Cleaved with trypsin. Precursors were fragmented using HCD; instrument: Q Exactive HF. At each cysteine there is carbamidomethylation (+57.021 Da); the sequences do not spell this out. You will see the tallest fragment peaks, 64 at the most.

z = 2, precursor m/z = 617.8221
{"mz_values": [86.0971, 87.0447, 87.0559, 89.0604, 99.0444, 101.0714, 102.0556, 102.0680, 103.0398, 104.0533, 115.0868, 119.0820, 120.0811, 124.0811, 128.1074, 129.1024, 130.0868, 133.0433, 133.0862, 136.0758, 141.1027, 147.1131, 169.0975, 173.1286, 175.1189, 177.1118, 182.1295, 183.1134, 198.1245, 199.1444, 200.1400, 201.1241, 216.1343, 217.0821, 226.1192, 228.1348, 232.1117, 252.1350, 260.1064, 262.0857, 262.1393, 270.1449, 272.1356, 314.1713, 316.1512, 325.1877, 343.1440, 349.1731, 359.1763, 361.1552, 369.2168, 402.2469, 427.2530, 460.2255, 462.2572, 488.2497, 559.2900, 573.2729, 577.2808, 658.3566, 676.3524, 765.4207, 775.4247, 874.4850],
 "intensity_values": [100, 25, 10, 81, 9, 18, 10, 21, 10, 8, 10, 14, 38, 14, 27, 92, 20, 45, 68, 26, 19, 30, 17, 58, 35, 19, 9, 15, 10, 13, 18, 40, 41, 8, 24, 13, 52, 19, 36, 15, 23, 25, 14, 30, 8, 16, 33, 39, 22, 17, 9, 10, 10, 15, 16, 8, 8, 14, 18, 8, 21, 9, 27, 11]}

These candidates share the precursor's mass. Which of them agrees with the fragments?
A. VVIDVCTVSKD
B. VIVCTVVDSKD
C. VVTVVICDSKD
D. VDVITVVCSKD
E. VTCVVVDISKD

Select E (VTCVVVDISKD).

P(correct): 0.99
Assigned peaks: 262.14 -> y2 | 349.17 -> y3 | 462.26 -> y4 | 577.28 -> y5 | 676.35 -> y6 | 775.42 -> y7 | 874.49 -> y8 | 201.12 -> b2 | 361.16 -> b3 | 460.23 -> b4 | 559.29 -> b5 | 658.36 -> b6 | 183.11 -> b2-H2O | 343.14 -> b3-H2O | 173.13 -> a2 | 314.17 -> int(VVD) | 316.15 -> int(DIS) | 359.18 -> int(CVV) | 427.25 -> int(VVDI) | 86.10 -> imm L/I | 133.04 -> imm C(cam)